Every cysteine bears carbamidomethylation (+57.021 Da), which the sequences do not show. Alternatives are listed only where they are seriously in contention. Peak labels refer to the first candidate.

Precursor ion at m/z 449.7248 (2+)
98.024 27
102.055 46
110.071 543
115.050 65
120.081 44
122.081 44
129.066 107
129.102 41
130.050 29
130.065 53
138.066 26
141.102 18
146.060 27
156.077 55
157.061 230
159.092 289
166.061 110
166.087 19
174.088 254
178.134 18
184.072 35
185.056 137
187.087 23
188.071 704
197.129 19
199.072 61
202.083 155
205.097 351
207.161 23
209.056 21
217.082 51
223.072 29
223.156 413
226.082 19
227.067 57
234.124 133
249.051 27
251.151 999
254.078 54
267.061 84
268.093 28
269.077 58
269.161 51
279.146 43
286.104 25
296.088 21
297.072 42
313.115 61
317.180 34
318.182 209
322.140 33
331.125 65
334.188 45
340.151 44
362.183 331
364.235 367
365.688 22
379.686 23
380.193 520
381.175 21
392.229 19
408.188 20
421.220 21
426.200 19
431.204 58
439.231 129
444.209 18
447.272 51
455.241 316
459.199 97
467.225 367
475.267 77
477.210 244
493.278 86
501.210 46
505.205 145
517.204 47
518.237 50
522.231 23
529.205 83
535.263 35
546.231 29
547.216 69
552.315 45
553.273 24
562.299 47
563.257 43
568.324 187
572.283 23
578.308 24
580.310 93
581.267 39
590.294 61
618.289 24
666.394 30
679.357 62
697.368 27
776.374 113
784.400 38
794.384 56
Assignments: 102.055 [imm. E], 110.071 [imm. H], 159.092 [imm. W], 174.088 [a2], 184.072 [b2-H2O], 185.056 [b2-NH3], 187.087 [y1-H2O], 202.083 [b2], 205.097 [y1], 313.115 [b3-H2O], 318.182 [y2], 331.125 [b3], 362.183 [internal-EIH-H2O], 364.235 [internal-IHI], 380.193 [internal-EIH], 426.200 [b4-H2O], 444.209 [b4], 455.241 [y3], 467.225 [internal-SEIH], 493.278 [internal-EIHI], 553.273 [a5], 563.257 [b5-H2O], 568.324 [y4], 581.267 [b5], 679.357 [y5-H2O], 697.368 [y5], 784.400 [y6]
Sequences that fit: {"NSEIHIW": 0.99}
Modifications: none | Elemental formula: C41H59N11O12 | Monoisotopic mass: 897.4345 Da | Precursor mass error: +0.6 ppm | Explained intensity: 44% | Bond coverage: 6 of 6 | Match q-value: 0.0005 | Termini: one end was not made by the enzyme | Order not shown by the fragments: none

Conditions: The sample originates from Caenorhabditis elegans. Sample details: strain: syp-4::ha(ie29); gfp::cosa-1(meIs8); genotype: HA-tagged SYP-4, GFP-tagged COSA-1; material: meiotic nuclei from germline; time: young adult (48 hours after L1); medium: peptone-enriched nematode growth medium with E. coli OP50; treatment: bait: anti-HA antibody (SYP-4::HA); extract: anti-HA immunoprecipitation, in-gel digestion. Protease: chymotrypsin.